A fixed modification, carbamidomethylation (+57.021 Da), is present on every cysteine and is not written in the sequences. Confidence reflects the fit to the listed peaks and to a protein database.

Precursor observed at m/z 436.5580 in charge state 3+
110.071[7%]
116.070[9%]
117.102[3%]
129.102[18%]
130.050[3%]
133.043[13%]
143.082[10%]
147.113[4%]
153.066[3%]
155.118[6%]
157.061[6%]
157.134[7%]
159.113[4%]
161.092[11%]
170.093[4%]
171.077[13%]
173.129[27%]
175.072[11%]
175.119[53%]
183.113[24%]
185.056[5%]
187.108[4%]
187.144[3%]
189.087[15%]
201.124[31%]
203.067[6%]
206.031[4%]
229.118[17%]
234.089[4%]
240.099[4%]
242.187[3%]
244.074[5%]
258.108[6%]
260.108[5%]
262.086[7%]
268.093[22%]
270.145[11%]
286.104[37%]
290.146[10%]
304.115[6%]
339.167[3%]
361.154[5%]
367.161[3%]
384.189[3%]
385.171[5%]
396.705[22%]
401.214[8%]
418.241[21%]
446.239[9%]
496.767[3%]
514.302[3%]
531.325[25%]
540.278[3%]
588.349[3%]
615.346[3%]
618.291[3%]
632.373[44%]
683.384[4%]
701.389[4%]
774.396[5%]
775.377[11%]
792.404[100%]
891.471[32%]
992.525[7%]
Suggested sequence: LDSTVCTIKDR
Probability: 0.99
Mods: only the fixed ones
Calculated monoisotopic mass: 1306.6551 Da
Precursor mass error: -2.2 ppm
Intensity explained: 72%
Cleavages seen: 9 of 10
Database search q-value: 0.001
Order not fixed by the main ion series: L1-D2
Ions assigned:
y6 792.404
y1 175.119
y5 632.373
int DST-H2O 286.104
y7 891.471
a2 201.124
y4 531.325
y6++ 396.705
y3 418.241
b2 229.118
int ST 189.087
imm C(cam) 133.043
int ST-H2O 171.077
int DS-CO 175.072
y6-NH3 775.377
int ST-CO 161.092
y2 290.146
y7++ 446.239
y3-NH3 401.214
y8 992.525
int CT 262.086
int DS 203.067
int DST 304.115
int DS-H2O 185.056
y6-H2O 774.396
int CT-H2O 244.074
int VC 260.108
int TVC 361.154
int CT-CO 234.089
y8++ 496.767
y5-NH3 615.346
y4-NH3 514.302
int IK 242.187
y9++ 540.278

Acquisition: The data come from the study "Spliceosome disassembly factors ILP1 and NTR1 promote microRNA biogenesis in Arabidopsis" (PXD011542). Material from Arabidopsis thaliana was analysed. Experimental condition: material: flowers; genotype: ILP1-GFP transgenic; treatment: pull-down with ILP1-GFP bait; extract: GFP-Trap immunoprecipitate. Digestion enzyme: trypsin. Acquired on LTQ Orbitrap Elite with HCD.